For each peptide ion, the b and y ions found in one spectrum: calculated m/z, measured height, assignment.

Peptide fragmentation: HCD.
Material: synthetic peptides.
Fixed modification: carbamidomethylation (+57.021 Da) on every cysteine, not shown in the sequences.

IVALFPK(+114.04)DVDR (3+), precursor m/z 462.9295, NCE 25
175.119=6.0 = y_1
213.160=28.0 = b_2
284.197=13.0 = b_3
290.146=5.0 = y_2
373.693=1.0 = y_5++
389.214=6.0 = y_3
397.281=4.0 = b_4
422.220=100.0 = y_6++
495.754=74.0 = y_7++
504.241=16.0 = y_4
544.349=2.0 = b_5
552.296=9.0 = y_8++
587.814=27.0 = y_9++
637.349=11.0 = y_10++
746.379=6.0 = y_5
843.432=62.0 = y_6
990.500=16.0 = y_7
1103.584=1.0 = y_8

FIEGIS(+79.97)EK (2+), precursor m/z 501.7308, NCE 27
147.113=19.0 = y_1
261.160=100.0 = b_2
390.202=10.0 = b_3
428.197=5.0 = y_7++
443.154=12.0 = y_3
447.224=5.0 = b_4
556.238=2.0 = y_4
613.259=42.0 = y_5
742.302=69.0 = y_6
855.386=22.0 = y_7

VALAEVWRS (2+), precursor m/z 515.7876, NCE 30
106.050=2.0 = y_1
171.113=59.0 = b_2
262.151=7.0 = y_2
284.197=27.0 = b_3
355.234=5.0 = b_4
374.193=1.0 = y_6++
430.735=6.0 = y_7++
448.230=24.0 = y_3
484.277=4.0 = b_5
547.299=34.0 = y_4
676.341=68.0 = y_5
747.378=100.0 = y_6
860.462=73.0 = y_7
931.500=29.0 = y_8

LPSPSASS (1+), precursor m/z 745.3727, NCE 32
211.144=13.0 = b_2
298.176=11.0 = b_3
448.204=100.0 = y_5
482.261=4.0 = b_5
535.236=9.0 = y_6
553.298=14.0 = b_6
632.289=31.0 = y_7
640.330=8.0 = b_7

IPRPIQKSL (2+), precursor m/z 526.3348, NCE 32
132.102=12.0 = y_1
211.144=4.0 = b_2
219.134=36.0 = y_2
347.229=15.0 = y_3
353.224=7.0 = b_6++
367.245=15.0 = b_3
417.271=21.0 = b_7++
460.787=80.0 = b_8++
464.298=6.0 = b_4
469.793=55.0 = y_8++
475.287=3.0 = y_4
577.382=29.0 = b_5
685.424=6.0 = y_6
705.441=100.0 = b_6
833.536=67.0 = b_7
841.525=5.0 = y_7
920.568=3.0 = b_8
938.578=32.0 = y_8